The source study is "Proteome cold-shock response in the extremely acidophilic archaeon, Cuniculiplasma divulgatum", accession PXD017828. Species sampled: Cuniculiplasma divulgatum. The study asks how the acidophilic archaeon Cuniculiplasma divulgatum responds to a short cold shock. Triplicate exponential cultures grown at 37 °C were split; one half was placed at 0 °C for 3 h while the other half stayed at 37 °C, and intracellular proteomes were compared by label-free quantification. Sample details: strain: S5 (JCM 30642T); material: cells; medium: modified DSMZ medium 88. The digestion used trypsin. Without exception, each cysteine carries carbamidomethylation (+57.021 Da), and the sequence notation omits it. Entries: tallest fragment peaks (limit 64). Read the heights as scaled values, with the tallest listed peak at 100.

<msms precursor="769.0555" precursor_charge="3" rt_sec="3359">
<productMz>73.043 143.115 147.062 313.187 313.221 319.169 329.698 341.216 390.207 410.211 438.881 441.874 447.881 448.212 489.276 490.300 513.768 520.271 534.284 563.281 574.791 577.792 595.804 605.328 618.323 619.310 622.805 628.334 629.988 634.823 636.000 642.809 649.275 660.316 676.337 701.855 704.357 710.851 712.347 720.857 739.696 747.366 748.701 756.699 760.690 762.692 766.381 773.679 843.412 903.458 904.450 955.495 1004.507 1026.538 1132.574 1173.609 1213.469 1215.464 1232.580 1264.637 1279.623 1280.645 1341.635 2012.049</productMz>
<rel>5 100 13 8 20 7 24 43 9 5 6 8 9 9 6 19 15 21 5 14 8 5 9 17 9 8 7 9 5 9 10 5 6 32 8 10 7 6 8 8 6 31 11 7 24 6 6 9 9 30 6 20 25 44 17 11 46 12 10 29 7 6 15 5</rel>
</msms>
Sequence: RVEGGGATGGLAFQTGVEEVASGR (good)
Molecular formula: C96H157N31O35
Residues whose order the peaks leave open: R1-L11, G16-V17, S22-R24
Peak annotations: 319.17: y3, 390.21: y4, 489.28: y5, 618.32: y6, 747.37: y7, 903.46: y9, 1004.51: y10, 1132.57: y11, 1279.62: y12, 955.50: b11, 1026.54: b12, 513.77: b12++, 1173.61: b13, 701.86: b15++, 642.81: b14-NH3++